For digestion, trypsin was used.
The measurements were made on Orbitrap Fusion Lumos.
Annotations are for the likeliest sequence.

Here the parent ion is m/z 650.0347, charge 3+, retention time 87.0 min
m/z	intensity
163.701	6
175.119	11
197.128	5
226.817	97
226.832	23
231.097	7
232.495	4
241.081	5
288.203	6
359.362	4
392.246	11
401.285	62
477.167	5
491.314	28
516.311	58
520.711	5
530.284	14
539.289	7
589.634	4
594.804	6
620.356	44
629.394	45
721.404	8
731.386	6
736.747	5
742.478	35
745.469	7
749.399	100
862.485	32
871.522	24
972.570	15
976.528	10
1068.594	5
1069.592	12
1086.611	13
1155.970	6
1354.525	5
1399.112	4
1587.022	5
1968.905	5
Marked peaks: {"175.119": "y1", "288.203": "y2", "401.285": "y3", "516.311": "y4", "629.394": "y5", "742.478": "y6", "871.522": "y7", "972.570": "y8", "1086.611": "y9", "392.246": "b1", "491.314": "b2", "620.356": "b3", "749.399": "b4", "862.485": "b5", "976.528": "b6", "1068.594": "y9-H2O", "1069.592": "y9-NH3", "731.386": "b4-H2O", "721.404": "a4", "231.097": "TE internal"}
Proposed peptides:
* [+304.2071]-SVEELNTELLN[+0.9840]LLR [0.99]
Modifications: a TMTpro tag on the N-terminus and deamidation on N11
Formula: C79[13C]7H147N19[15N]2O29
Calculated monoisotopic mass: 1947.0849 Da
Precursor error: -1.4 ppm
Explained intensity: 71%
Bond coverage: 13 of 13
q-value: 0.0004
Neutral mass: 1947.082 Da